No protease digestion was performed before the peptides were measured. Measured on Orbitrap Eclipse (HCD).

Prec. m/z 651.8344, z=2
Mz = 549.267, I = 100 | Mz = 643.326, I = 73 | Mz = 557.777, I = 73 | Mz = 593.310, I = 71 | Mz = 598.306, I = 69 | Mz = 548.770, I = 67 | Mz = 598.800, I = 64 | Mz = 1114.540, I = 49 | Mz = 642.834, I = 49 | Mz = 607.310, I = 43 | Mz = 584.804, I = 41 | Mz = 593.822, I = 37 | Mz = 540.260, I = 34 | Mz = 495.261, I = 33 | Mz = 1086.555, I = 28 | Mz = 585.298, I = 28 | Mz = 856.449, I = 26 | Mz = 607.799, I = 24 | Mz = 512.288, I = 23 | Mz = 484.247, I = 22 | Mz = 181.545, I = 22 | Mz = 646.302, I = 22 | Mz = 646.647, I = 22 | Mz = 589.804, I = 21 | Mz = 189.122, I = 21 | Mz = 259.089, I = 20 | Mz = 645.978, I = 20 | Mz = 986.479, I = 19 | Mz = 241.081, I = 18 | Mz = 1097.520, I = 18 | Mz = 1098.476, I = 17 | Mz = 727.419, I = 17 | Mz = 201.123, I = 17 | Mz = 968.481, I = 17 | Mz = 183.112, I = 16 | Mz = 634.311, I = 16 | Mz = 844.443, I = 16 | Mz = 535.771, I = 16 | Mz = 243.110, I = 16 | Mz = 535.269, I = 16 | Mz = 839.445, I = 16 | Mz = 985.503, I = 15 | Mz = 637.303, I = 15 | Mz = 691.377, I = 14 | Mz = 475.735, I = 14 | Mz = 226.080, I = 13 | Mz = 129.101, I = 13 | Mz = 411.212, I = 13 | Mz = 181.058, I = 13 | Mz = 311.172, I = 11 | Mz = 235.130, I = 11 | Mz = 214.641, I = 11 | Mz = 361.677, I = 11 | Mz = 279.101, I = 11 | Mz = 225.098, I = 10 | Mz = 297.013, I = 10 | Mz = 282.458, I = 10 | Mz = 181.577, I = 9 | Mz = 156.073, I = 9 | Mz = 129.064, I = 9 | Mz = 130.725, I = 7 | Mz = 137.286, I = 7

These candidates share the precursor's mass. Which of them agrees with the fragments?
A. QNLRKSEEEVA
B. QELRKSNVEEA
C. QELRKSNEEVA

Option A, QNLRKSEEEVA.

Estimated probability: 0.99
Identified fragments: 189.12 = y2, 225.10 = b2-H2O, 226.08 = b2-NH3, 243.11 = b2, 484.25 = b8-H2O²⁺, 495.26 = b4-NH3, 512.29 = b4, 548.77 = b9-H2O²⁺, 549.27 = b9-NH3²⁺, 557.78 = b9²⁺, 598.31 = b10-H2O²⁺, 598.80 = b10-NH3²⁺, 607.31 = b10²⁺, 642.83 = parent-H2O²⁺, 643.33 = parent-NH3²⁺, 727.42 = b6, 839.45 = b7-NH3, 856.45 = b7, 968.48 = b8-NH3, 985.50 = b8, 1086.56 = a9, 1097.52 = b9-NH3, 1114.54 = b9